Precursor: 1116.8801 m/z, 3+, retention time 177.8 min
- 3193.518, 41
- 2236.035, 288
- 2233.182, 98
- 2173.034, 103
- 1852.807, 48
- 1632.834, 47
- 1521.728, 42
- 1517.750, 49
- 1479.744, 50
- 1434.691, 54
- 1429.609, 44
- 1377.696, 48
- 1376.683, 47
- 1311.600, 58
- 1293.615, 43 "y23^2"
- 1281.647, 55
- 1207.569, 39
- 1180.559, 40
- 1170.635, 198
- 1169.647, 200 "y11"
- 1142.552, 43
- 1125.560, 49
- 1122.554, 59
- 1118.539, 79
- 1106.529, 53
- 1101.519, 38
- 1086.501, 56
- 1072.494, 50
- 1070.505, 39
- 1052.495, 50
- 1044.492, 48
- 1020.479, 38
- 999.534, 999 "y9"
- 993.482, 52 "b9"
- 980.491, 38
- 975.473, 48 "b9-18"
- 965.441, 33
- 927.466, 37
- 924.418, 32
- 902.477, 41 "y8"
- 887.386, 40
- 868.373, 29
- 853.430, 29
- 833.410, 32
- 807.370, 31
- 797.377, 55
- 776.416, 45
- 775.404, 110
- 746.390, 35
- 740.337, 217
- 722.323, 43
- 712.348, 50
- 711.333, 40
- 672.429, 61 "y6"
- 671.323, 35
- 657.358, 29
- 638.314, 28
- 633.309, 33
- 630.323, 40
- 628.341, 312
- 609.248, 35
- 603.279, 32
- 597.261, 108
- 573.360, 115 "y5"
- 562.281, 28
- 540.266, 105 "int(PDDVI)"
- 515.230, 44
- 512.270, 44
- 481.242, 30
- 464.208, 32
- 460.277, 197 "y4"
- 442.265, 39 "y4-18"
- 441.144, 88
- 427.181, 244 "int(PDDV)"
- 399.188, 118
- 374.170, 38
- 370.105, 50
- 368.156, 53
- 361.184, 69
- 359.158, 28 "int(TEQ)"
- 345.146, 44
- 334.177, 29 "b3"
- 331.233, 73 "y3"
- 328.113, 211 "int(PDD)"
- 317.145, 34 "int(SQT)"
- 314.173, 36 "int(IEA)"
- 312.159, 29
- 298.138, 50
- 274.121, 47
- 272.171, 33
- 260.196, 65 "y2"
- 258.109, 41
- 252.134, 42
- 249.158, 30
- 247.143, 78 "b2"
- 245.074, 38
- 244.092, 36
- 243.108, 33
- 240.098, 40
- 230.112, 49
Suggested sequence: VFSQTSITEQELDEDNTNQGLPDDVIEALK (confidence 0.90)
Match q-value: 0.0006

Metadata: Sample organism: Schistosoma mansoni. Experimental condition: material: male posterior third (back end); time: adult, 45 days after mouse infection; sex: male. enzyme=trypsin.